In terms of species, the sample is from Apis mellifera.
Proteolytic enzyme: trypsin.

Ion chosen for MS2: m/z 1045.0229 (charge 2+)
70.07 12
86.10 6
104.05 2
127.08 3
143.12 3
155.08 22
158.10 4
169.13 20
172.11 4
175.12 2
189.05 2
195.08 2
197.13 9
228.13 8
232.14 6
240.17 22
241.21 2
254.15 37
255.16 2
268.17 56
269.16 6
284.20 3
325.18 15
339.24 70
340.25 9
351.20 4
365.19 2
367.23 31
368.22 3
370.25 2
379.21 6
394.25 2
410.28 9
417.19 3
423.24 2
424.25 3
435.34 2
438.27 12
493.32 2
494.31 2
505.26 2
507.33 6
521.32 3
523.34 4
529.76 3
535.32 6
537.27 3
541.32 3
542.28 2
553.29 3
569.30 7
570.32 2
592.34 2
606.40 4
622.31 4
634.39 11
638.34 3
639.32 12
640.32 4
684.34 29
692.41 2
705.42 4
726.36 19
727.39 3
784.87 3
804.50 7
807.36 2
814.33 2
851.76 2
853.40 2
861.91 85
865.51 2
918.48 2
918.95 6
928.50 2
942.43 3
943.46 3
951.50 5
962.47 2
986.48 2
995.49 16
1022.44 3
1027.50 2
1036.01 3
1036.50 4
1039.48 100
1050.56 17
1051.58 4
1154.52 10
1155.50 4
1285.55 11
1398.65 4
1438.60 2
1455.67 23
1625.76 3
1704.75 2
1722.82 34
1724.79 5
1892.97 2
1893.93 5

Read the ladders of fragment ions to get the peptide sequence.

Charge 2+ and m/z 1045.0229 put the neutral mass of the precursor at 2088.031 Da.

Reading the y ions from the C-terminus, with water plus a proton (19.018) as the start:
y1 175.12: +156.10 = R
y2 232.14: +57.02 = G
y3 379.21: +147.07 = F
y4 542.28: +163.07 = Y
y5 639.32: +97.04 = P
y6 726.36: +87.04 = S
y8 942.43: +216.07 = a mass that would fit D + T, or E + S
y9 1039.48: +97.05 = P
y10 1154.52: +115.04 = D
y11 1285.55: +131.03 = M
y12 1398.65: +113.10 = L/I
y13 1455.67: +57.02 = G
y15 1625.76: +170.09 = a mass that would fit A + V, or G + L/I
y16 1722.82: +97.06 = P
What remains between the final y ion and the whole peptide (MH+)? 366.22 = a stretch that the mass alone does not identify

b ions read from the N-terminal end; the starting point is a proton (1.007):
b2 197.13: +196.12 = a mass that would fit P + V
b3 254.15: +57.02 = G
b4 367.23: +113.08 = L/I
b6 521.32: +154.09 = a mass that would fit G + P
b7 634.39: +113.07 = L/I
b9 804.50: +170.11 = a mass that would fit A + V, or G + L/I
b11 1050.56: +246.06 = a mass that would fit D + M

Between the cleavages of b 521.32 and y 1625.76, by the precursor mass: 57.03 = G

Together the steps give <196.12>GLPGLGLMDP<216.07>SPYFGR, with each open stretch written as its mass. I and L are not distinguished.

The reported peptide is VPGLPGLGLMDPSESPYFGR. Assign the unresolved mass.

VP accounts for the 196.12 gap (calc. 196.121).
SE accounts for the 216.07 gap (calc. 216.075).
Total: 2088.035 Da calculated, 2088.031 Da from the precursor.

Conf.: confident, 99%
Peak labels:
175.12	y1+
232.14	y2+
379.21	y3+
542.28	y4+
639.32	y5+
726.36	y6+
942.43	y8+
1039.48	y9+
1154.52	y10+
1285.55	y11+
1398.65	y12+
1455.67	y13+
784.87	y14++
1625.76	y15+
1722.82	y16+
861.91	y16++
1892.97	y18+
995.49	y19++
197.13	b2+
254.15	b3+
367.23	b4+
521.32	b6+
634.39	b7+
804.50	b9+
1050.56	b11+
622.31	y5-NH3+
1022.44	y9-NH3+
1438.60	y13-NH3+
853.40	y16-NH3++
986.48	y19-H2O++
169.13	a2+
339.24	a4+
493.32	a6+
606.40	a7+
1036.01	p-H2O++
1036.50	p-NH3++
155.08	int(PG)
228.13	int(GLG)
268.17	int(PGL)
284.20	int(LGL)
325.18	int(GLPG)
438.27	int(PGLGL)
535.32	int(PGLPGL)
569.30	int(PGLGLM)
70.07	immonium P
86.10	immonium L/I
104.05	immonium M
640.32	y5+ 13C
1051.58	b11+ 13C
1155.50	y10+ 13C